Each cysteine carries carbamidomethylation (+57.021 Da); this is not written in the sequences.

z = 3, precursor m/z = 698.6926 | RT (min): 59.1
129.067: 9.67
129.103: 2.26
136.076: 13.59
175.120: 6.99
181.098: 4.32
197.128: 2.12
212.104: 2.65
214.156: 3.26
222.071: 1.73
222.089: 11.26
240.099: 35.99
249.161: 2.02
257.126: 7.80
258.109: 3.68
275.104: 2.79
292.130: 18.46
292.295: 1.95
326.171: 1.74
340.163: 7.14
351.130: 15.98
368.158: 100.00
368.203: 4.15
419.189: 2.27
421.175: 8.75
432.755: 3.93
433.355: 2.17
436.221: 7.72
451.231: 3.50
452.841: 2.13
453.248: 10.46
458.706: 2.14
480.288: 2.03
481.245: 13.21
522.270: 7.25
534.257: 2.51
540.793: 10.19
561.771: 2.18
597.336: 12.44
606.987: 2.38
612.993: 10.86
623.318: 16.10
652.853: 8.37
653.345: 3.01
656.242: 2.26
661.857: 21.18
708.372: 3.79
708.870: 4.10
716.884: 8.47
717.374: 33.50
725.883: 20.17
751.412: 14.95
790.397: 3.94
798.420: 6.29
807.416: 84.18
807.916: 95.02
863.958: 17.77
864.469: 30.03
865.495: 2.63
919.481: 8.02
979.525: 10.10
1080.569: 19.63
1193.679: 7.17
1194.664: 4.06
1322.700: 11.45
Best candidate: (pyro)-QQQIYQELTDLKTAFER
Match probability: 0.99
Close rivals: none in contention
Mods: cyclisation to pyroglutamate on the N-terminus
Elemental formula: C93H144N24O31
Monoisotopic mass: 2093.0429 Da
Precursor mass error: +6.2 ppm
Share of listed intensity explained: 84%
Backbone bonds with an ion: 14 of 16
Residues the ladder does not order: Q1-Q2, F15-E16
Interpreted peaks: {"imm Y": 136.076, "y1": 175.120, "a2": 212.104, "b2-18": 222.089, "b2": 240.099, "QQ internal": 257.126, "QE internal": 258.109, "YQ internal": 292.130, "a3": 340.163, "b3-17": 351.130, "b3": 368.158, "YQE internal": 421.175, "y7(2+)": 432.755, "y3": 451.231, "a4": 453.248, "b4": 481.245, "y4": 522.270, "IYQE internal": 534.257, "y9(2+)": 540.793, "y10(2+)": 597.336, "y5": 623.318, "y11-18(2+)": 652.853, "y11-17(2+)": 653.345, "y11(2+)": 661.857, "y12-18(2+)": 716.884, "y12-17(2+)": 717.374, "y12(2+)": 725.883, "y6": 751.412, "y13-18(2+)": 798.420, "y13(2+)": 807.416, "y13(2+) 13C": 807.916, "y14(2+)": 863.958, "y15-17(2+)": 919.481, "y8": 979.525, "y9": 1080.569, "y11": 1322.700}

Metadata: The sample was obtained from Homo sapiens. Digestion was done with trypsin. The data were collected using HCD fragmentation.